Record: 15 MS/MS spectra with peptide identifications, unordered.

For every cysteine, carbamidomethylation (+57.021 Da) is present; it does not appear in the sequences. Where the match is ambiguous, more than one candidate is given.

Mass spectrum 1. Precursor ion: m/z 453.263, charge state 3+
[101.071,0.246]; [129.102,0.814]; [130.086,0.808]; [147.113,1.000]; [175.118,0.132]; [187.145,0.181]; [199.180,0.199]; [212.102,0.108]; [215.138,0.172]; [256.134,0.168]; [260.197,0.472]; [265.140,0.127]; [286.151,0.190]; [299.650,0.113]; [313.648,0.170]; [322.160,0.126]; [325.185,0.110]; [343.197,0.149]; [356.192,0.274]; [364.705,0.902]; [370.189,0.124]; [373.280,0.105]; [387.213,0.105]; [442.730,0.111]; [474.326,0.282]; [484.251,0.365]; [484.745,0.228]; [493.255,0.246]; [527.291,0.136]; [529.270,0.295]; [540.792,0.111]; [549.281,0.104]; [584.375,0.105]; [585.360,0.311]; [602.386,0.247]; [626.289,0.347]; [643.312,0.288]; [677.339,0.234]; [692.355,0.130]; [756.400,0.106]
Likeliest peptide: REKDNIQTLLK
Reliability: confident, 99%
PTMs: none; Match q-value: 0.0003; Protein's organism: Mus musculus
Fragment annotation: 147.11 [y1] | 129.10 [y1-H2O] | 130.09 [y1-NH3] | 260.20 [y2] | 484.25 [b8-H2O++] | 626.29 [b5-NH3] | 585.36 [y5-NH3] | 529.27 [b4] | 643.31 [b5] | 474.33 [y4] | 356.19 [int NIQ] | 602.39 [y5] | 493.26 [b8++] | 101.07 [Imm-Q] | 484.75 [b8-NH3++] | 286.15 [b2] | 187.15 [y3++] | 215.14 [int TL] | 313.65 [b5-NH3++] | 256.13 [b4-H2O++] | 343.20 [int IQT] | 265.14 [b4++] | 322.16 [b5++] | 370.19 [b6-NH3++] | 442.73 [b7++] | 540.79 [b9-H2O++] | 325.19 [int IQT-H2O] | 756.40 [b6] | 373.28 [y3] | 584.38 [y5-H2O]

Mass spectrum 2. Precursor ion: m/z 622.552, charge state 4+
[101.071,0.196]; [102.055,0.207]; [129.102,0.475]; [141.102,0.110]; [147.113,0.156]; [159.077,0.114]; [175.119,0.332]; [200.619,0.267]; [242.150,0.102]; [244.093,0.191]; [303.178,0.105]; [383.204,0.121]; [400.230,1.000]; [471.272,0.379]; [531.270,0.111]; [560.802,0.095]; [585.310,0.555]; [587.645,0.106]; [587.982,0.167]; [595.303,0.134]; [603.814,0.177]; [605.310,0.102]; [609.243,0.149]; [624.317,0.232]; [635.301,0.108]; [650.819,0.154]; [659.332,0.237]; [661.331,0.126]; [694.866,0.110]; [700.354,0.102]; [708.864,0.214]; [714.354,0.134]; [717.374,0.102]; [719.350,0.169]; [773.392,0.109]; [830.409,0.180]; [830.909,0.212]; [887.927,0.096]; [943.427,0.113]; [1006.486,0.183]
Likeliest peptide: GTFREQKVDQQVQDNENAPQR
Reliability: confident, 99%
PTMs: none; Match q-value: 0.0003; Protein's organism: Mus musculus
Fragment annotation: 400.23 [y3] | 585.31 [y5] | 471.27 [y4] | 175.12 [y1] | 200.62 [y3++] | 659.33 [b11++] | 708.86 [b12++] | 830.91 [b14++ isotope] | 102.06 [Imm-E] | 101.07 [Imm-Q] | 244.09 [int DQ] | 830.41 [b14++] | 719.35 [b6] | 650.82 [b11-NH3++] | 714.35 [y6] | 595.30 [b10++] | 383.20 [y3-NH3] | 159.08 [b2] | 943.43 [y8] | 531.27 [b9++] | 303.18 [y2] | 700.35 [b12-NH3++]

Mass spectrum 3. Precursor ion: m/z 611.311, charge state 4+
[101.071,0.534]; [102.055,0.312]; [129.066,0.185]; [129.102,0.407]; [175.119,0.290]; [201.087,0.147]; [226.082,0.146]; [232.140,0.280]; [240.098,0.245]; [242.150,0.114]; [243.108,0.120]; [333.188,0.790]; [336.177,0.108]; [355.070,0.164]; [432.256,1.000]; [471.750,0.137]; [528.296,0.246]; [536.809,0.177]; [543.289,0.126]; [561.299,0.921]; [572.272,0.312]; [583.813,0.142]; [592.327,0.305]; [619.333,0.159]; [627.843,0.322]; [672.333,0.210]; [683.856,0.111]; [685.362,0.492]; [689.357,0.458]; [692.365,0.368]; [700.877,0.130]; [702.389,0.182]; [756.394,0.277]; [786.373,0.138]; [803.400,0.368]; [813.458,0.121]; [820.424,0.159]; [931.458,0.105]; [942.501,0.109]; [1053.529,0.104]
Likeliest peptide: RTQGELKELQAEQQNQEVTGR
Reliability: confident, 99%
PTMs: none; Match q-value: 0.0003; Protein's organism: Mus musculus
Fragment annotation: 432.26 [y4] | 561.30 [y5] | 333.19 [y3] | 101.07 [Imm-Q] | 685.36 [b6] | 689.36 [y6] | 692.37 [b12++] | 803.40 [y7] | 627.84 [b11++] | 102.06 [Imm-E] | 592.33 [b10++] | 175.12 [y1] | 232.14 [y2] | 756.39 [b13++] | 528.30 [b9++] | 672.33 [y6-NH3] | 619.33 [b11-NH3++] | 820.42 [b14++] | 201.09 [int AE] | 583.81 [b10-NH3++] | 786.37 [y7-NH3] | 471.75 [b8++] | 543.29 [y5-H2O] | 813.46 [b7] | 243.11 [int QN] | 242.15 [int LQ] | 683.86 [b12-NH3++] | 942.50 [b8] | 336.18 [y6-H2O++] | 931.46 [y8]

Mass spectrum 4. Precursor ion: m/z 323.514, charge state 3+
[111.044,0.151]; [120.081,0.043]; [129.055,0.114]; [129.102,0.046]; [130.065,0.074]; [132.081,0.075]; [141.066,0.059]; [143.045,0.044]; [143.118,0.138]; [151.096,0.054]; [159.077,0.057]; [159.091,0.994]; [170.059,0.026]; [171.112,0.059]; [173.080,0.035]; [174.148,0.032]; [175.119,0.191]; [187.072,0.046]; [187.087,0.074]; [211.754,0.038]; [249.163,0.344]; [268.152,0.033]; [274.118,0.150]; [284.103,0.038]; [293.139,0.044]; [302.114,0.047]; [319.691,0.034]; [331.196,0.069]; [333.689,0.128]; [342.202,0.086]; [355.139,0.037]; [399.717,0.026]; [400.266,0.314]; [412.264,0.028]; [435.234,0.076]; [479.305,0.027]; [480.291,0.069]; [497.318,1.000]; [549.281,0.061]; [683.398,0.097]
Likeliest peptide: VADWPPKR
Reliability: confident, 99%
PTMs: none; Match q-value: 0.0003; Protein's organism: Mus musculus
Fragment annotation: 497.32 [y4] | 159.09 [Imm-W] | 249.16 [y4++] | 400.27 [y3] | 175.12 [y1] | 274.12 [int DW-CO] | 143.12 [a2] | 333.69 [y5-NH3++] | 683.40 [y5] | 342.20 [y5++] | 435.23 [y7++] | 480.29 [y4-NH3] | 171.11 [b2] | 159.08 [int AD-CO] | 302.11 [int DW] | 187.07 [int AD] | 479.31 [y4-H2O] | 399.72 [y6++]

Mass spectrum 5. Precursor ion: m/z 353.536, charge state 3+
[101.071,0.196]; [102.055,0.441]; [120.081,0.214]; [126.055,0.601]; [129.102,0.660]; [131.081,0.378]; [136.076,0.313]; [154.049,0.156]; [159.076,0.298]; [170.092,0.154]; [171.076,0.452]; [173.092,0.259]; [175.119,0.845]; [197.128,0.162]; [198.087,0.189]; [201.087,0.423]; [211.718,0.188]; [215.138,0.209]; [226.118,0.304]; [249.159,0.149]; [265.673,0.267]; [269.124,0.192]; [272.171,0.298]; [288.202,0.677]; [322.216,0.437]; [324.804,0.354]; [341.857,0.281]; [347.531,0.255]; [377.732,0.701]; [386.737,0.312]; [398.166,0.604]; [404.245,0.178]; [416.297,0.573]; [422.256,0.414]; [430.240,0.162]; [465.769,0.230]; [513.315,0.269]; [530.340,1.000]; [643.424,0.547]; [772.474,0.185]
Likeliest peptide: QSAELNKLR
Reliability: confident, 99%
PTMs: none; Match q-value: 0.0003; Protein's organism: Mus musculus
Fragment annotation: 530.34 [y4] | 175.12 [y1] | 377.73 [y6-H2O++] | 288.20 [y2] | 398.17 [b4-H2O] | 416.30 [y3] | 643.42 [y5] | 102.06 [Imm-E] | 322.22 [y5++] | 201.09 [int AE] | 422.26 [y7++] | 131.08 [int SA-CO] | 386.74 [y6++] | 159.08 [int SA] | 513.32 [y4-NH3] | 265.67 [y4++] | 173.09 [int AE-CO] | 347.53 [precursor-H2O+++] | 465.77 [y8++] | 101.07 [a1] | 269.12 [b3-H2O] | 198.09 [b2-H2O] | 772.47 [y6]

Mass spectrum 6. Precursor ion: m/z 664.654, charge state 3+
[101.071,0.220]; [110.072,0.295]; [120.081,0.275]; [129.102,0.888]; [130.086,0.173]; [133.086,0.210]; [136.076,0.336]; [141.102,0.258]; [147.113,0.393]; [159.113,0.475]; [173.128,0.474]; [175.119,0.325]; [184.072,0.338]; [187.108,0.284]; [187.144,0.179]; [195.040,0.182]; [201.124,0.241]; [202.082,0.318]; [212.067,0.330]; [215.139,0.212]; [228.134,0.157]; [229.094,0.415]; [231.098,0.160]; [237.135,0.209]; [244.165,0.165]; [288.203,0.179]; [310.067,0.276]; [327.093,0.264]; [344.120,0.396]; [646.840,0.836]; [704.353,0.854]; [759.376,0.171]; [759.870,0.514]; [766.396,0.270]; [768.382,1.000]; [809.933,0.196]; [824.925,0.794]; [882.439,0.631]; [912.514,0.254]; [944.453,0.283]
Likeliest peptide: NNDLQDNYLTELNRNR
Reliability: probable, 90%
PTMs: none; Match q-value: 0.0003; Protein's organism: Mus musculus
Fragment annotation: 768.38 [y12++] | 704.35 [y11++] | 646.84 [y10++] | 824.93 [y13++] | 882.44 [y14++] | 759.87 [y12-NH3++] | 229.09 [b2] | 344.12 [b3] | 136.08 [Imm-Y] | 212.07 [b2-NH3] | 175.12 [y1] | 327.09 [b3-NH3] | 101.07 [Imm-Q] | 215.14 [int LT] | 187.14 [int LT-CO] | 759.38 [y12-H2O++] | 231.10 [int TE] | 228.13 [int LN]

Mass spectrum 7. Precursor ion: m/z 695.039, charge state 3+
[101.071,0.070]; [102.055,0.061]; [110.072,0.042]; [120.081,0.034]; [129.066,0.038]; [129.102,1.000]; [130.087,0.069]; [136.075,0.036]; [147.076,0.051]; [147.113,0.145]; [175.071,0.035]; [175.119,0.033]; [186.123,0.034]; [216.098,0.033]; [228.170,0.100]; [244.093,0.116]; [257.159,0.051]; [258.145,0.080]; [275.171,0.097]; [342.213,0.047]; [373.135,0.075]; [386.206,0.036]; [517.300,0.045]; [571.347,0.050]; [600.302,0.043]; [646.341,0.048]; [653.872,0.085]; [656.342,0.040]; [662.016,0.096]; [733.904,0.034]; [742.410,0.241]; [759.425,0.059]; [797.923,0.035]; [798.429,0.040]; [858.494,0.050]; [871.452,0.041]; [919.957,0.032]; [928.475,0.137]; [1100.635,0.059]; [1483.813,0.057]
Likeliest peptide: VKNEEPSAQGGKVLELEQK
Reliability: confident, 99%
PTMs: none; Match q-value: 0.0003; Protein's organism: Mus musculus
Fragment annotation: 129.10 [y1-H2O] | 742.41 [y14++] | 147.11 [y1] | 928.48 [y17++] | 244.09 [int NE] | 228.17 [b2] | 275.17 [y2] | 662.02 [y18+++] | 258.15 [y2-NH3] | 373.14 [int NEE] | 101.07 [Imm-Q] | 130.09 [y1-NH3] | 102.06 [Imm-E] | 759.43 [y6] | 1100.64 [y10] | 1483.81 [y14] | 257.16 [y2-H2O] | 858.49 [y7] | 646.34 [y5] | 342.21 [b3] | 517.30 [y4] | 600.30 [b5] | 871.45 [y16++] | 798.43 [y15-H2O++ isotope] | 386.21 [y3-H2O] | 797.92 [y15-H2O++] | 733.90 [y14-NH3++] | 186.12 [int GK] | 216.10 [int NE-CO] | 919.96 [y17-NH3++]

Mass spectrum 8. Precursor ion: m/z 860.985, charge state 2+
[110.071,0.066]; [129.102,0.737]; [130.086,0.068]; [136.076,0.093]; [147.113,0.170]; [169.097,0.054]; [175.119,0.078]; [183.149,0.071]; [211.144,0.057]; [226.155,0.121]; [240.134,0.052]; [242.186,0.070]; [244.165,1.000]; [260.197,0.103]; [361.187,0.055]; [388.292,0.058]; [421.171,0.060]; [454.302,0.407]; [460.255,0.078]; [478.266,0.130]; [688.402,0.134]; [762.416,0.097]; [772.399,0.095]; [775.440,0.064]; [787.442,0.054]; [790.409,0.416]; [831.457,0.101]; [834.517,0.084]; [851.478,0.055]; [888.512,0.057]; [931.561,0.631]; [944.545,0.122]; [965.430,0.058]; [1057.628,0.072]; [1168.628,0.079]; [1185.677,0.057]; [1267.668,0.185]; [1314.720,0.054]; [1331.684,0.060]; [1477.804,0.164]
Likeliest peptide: KAGPYSSVPPPSVPLPK
Reliability: probable, 90%
PTMs: none; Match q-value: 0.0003; Protein's organism: Mus musculus
Fragment annotation: 244.17 [y2] | 129.10 [y1-H2O] | 931.56 [y9] | 790.41 [b8] | 454.30 [y4] | 1267.67 [b13] | 147.11 [y1] | 1477.80 [b15] | 478.27 [int PPPSV] | 226.16 [y2-H2O] | 762.42 [a8] | 772.40 [b8-H2O] | 136.08 [Imm-Y] | 183.15 [int PL-CO] | 130.09 [y1-NH3] | 211.14 [int PL] | 240.13 [b3-NH3]

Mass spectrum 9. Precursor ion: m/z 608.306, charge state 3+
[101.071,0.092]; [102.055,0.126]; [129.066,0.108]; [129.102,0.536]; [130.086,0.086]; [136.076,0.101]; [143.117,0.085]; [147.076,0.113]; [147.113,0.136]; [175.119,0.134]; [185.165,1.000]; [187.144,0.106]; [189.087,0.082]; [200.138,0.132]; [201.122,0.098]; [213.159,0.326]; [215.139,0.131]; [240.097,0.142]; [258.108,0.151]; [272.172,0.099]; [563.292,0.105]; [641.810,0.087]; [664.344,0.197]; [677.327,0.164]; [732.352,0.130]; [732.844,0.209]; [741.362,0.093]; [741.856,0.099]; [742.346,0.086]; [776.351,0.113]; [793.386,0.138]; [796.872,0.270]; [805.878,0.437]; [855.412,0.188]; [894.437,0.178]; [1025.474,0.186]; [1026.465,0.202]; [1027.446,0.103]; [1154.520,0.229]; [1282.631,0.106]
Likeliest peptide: IVEQAKEMTETMERK
Reliability: confident, 99%
PTMs: none; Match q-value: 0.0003; Protein's organism: Mus musculus
Fragment annotation: 185.17 [a2] | 129.10 [y1-H2O] | 805.88 [y13++] | 213.16 [b2] | 796.87 [y13-H2O++] | 1154.52 [y9] | 732.84 [y12-NH3++] | 664.34 [y5] | 855.41 [y14++] | 1025.47 [y8] | 894.44 [y7] | 677.33 [y11++] | 258.11 [int EQ] | 240.10 [int EQ-H2O] | 793.39 [y6] | 147.11 [y1] | 200.14 [int AK] | 732.35 [y12-H2O++] | 102.06 [Imm-E] | 563.29 [y4] | 741.36 [y12++] | 101.07 [Imm-Q] | 641.81 [y10++] | 130.09 [y1-NH3]

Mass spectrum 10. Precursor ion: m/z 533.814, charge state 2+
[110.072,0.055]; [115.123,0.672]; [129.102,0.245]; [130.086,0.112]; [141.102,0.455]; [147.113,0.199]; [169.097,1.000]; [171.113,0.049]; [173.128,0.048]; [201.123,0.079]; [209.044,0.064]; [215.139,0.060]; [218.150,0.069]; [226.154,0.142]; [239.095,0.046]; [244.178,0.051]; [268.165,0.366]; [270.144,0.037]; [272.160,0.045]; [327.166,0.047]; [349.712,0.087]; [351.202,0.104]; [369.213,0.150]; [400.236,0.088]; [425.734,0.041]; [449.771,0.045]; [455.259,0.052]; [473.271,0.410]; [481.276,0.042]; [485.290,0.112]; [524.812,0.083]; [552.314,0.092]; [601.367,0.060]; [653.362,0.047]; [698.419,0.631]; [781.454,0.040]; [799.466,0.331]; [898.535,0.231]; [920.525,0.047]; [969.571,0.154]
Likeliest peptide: PAVTPKPSAAK
Reliability: probable, 90%
PTMs: none
Fragment annotation: 169.10 [b2] | 698.42 [y7] | 141.10 [a2] | 473.27 [y5] | 268.17 [b3] | 799.47 [y8] | 129.10 [y1-H2O] | 898.54 [y9] | 147.11 [y1] | 969.57 [y10] | 369.21 [b4] | 226.15 [int PK] | 130.09 [y1-NH3] | 485.29 [y10++] | 351.20 [b4-H2O] | 552.31 [int PKPSAA] | 400.24 [y8++] | 349.71 [y7++] | 524.81 [precursor-H2O++] | 201.12 [y2-NH3] | 218.15 [y2] | 601.37 [y6] | 455.26 [y5-H2O] | 171.11 [int AV] | 327.17 [int PSAA] | 920.53 [b10] | 449.77 [y9++] | 272.16 [y3-NH3] | 481.28 [int PKPSA] | 781.45 [y8-H2O]

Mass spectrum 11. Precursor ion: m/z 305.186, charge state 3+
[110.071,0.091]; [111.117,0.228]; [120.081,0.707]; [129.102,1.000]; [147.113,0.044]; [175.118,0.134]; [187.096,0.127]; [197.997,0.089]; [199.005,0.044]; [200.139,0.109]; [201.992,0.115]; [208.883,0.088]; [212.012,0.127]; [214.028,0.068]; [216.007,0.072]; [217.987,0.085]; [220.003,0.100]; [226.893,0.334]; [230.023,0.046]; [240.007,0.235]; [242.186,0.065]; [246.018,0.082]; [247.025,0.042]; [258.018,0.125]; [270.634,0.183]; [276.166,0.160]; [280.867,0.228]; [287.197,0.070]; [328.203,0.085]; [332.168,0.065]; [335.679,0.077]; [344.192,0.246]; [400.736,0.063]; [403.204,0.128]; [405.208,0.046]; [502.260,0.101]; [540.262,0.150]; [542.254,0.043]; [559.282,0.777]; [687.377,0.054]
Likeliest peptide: LLKGPETR
Reliability: confident, 99%
PTMs: none; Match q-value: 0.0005; Protein's organism: Mus musculus
Fragment annotation: 559.28 [y5] | 344.19 [y6++] | 276.17 [y2] | 175.12 [y1] | 502.26 [y4] | 335.68 [y6-NH3++] | 400.74 [y7++] | 687.38 [y6] | 405.21 [y3] | 542.25 [y5-NH3]

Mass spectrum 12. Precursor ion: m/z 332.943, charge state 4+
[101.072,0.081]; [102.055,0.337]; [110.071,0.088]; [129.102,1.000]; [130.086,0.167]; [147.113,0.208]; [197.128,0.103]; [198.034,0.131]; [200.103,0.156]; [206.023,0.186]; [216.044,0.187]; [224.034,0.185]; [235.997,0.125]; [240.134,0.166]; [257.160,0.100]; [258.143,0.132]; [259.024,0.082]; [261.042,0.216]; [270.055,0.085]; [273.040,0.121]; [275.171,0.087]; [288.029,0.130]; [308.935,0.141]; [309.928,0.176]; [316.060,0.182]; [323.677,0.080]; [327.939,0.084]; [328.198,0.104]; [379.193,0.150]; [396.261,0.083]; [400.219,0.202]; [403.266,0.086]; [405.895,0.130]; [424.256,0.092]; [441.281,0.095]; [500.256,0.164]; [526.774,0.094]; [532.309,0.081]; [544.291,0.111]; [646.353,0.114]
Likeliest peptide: LKAQLENEKQK
Reliability: confident, 99%
PTMs: none; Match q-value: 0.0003; Protein's organism: Mus musculus
Fragment annotation: 129.10 [y1-H2O] | 102.06 [Imm-E] | 147.11 [y1] | 130.09 [y1-NH3] | 500.26 [y8-NH3++] | 379.19 [y6-H2O++] | 258.14 [y2-NH3] | 405.90 [y10+++] | 646.35 [y5] | 544.29 [y9++] | 328.20 [int KAQ] | 257.16 [y2-H2O] | 441.28 [b4] | 424.26 [b4-NH3] | 275.17 [y2] | 403.27 [y3] | 101.07 [Imm-Q] | 532.31 [y4] | 323.68 [y5++]

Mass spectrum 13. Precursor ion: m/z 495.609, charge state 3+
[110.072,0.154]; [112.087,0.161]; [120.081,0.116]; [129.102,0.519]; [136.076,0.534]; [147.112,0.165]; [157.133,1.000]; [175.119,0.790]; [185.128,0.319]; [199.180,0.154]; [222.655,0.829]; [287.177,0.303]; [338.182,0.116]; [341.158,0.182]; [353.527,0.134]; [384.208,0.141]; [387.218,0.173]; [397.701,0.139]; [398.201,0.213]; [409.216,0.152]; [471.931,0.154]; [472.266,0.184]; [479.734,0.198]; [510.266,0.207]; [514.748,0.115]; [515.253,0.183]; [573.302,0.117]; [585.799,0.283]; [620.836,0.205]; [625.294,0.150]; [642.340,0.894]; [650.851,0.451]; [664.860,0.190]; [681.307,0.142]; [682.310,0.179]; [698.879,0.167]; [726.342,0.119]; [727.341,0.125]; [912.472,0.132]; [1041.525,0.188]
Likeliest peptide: ALLEREAEEIRR
Reliability: probable, 90%
PTMs: none; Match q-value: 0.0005; Protein's organism: Mus musculus
Fragment annotation: 157.13 [a2] | 642.34 [y10-NH3++] | 222.66 [y3++] | 175.12 [y1] | 650.85 [y10++] | 185.13 [b2] | 287.18 [y4++] | 585.80 [y9-NH3++] | 1041.53 [b9] | 472.27 [y11+++ isotope] | 387.22 [y6++] | 698.88 [y11-NH3++] | 112.09 [Imm-R-NH3] | 471.93 [y11+++] | 912.47 [b8]

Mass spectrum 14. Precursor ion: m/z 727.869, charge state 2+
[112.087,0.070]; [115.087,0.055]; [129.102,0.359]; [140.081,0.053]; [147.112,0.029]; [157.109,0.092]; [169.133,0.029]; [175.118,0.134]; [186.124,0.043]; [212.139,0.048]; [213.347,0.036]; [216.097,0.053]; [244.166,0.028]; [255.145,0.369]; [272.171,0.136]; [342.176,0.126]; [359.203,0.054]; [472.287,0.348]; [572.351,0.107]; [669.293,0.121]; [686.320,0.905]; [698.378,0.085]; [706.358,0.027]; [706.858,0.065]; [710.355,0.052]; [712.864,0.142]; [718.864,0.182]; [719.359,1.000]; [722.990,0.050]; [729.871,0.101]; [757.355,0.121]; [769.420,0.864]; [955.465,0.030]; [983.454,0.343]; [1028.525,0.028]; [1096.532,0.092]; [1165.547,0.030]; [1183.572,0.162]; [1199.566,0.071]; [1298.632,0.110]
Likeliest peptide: RVGNSGDAPELSPR
Reliability: confident, 99%
PTMs: none; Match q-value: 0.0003; Protein's organism: Mus musculus
Fragment annotation: 719.36 [precursor-NH3++] | 686.32 [b7] | 769.42 [y7] | 255.15 [y2-NH3] | 472.29 [y4] | 983.45 [b10] | 718.86 [precursor-H2O++] | 1183.57 [b12] | 272.17 [y2] | 175.12 [y1] | 342.18 [y3-NH3] | 757.36 [b8] | 669.29 [b7-NH3] | 1298.63 [y13] | 157.11 [y1-H2O] | 1096.53 [b11] | 698.38 [y6] | 1199.57 [y12] | 112.09 [Imm-R-NH3] | 359.20 [y3] | 1165.55 [b12-H2O]

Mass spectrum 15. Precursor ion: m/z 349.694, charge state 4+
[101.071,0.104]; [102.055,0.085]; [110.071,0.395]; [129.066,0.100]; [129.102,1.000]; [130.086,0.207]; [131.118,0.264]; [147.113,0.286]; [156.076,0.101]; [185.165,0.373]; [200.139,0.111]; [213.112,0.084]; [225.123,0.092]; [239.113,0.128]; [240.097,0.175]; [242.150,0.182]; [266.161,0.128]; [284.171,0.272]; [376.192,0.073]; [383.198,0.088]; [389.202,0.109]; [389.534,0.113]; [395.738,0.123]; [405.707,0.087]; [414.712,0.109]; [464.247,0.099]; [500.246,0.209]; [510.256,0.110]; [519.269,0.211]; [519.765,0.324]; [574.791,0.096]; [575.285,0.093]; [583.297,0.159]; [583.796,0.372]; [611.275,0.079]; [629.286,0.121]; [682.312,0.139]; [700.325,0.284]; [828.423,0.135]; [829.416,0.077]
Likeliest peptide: VLQQVKAESEHK
Reliability: confident, 99%
PTMs: none; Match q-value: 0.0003; Protein's organism: Mus musculus
Fragment annotation: 129.10 [y1-H2O] | 110.07 [Imm-H] | 185.17 [a2] | 583.80 [y10-NH3++] | 519.77 [y9-NH3++] | 147.11 [y1] | 700.33 [y6] | 284.17 [y2] | 519.27 [y9-H2O++] | 500.25 [y4] | 130.09 [y1-NH3] | 242.15 [int LQ] | 583.30 [y10-H2O++] | 682.31 [y6-H2O] | 828.42 [y7] | 266.16 [y2-H2O] | 629.29 [y5] | 200.14 [int KA] | 414.71 [y7++] | 101.07 [Imm-Q] | 464.25 [y8++] | 405.71 [y7-H2O++] | 102.06 [Imm-E] | 611.28 [y5-H2O]

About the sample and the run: Sample source (organism): Mus musculus. The study examines how the lncRNA EPR induces Mettl7a1 in mouse mammary gland cells and what METTL7A1 does in the cytoplasm. Mass spectrometry identified proteins co-purifying with FLAG-tagged METTL7A1 in NMuMG cells compared with mock cells, pointing to translation initiation factors and RNA-binding proteins. Anti-FLAG immunoaffinity purification from lysates of NMuMG cells stably expressing FLAG-METTL7A1 or empty vector; proteins analysed by LC-MS/MS on a Q Exactive. Cleaved with trypsin. MS instrument: Q Exactive.